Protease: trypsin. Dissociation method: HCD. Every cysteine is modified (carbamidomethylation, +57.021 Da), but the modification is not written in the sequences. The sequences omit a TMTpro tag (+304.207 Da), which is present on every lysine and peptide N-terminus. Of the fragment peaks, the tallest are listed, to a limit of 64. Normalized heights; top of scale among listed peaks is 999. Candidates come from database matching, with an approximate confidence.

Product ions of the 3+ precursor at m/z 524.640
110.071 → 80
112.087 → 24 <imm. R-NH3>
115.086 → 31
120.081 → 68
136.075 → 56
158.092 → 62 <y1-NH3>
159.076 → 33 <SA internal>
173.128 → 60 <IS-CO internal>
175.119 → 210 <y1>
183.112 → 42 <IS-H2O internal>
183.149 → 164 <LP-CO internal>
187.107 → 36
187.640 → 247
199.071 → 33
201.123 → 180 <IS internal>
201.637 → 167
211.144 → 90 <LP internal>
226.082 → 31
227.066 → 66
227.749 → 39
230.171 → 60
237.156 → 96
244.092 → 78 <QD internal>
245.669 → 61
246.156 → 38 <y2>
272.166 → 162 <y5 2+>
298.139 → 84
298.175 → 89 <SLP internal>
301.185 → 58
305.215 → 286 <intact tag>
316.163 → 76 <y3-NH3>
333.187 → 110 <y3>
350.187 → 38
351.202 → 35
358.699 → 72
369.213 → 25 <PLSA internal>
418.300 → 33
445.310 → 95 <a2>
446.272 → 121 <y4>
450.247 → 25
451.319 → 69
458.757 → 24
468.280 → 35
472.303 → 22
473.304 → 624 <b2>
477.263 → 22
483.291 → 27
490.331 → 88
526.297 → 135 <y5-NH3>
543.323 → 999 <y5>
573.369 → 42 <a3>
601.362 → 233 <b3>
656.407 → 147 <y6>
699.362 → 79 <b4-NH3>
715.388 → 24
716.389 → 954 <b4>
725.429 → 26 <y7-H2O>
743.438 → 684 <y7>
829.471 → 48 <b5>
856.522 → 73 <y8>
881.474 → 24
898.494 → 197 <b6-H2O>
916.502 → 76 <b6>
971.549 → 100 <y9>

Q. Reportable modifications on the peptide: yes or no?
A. No reportable modification.

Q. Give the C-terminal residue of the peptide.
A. R, arginine.

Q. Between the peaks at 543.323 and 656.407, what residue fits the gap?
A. The step is 113.084; leucine or isoleucine (L/I) has residue mass 113.084 and matches it.

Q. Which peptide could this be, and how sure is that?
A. PAQDISLPLSAR (prob. 0.99)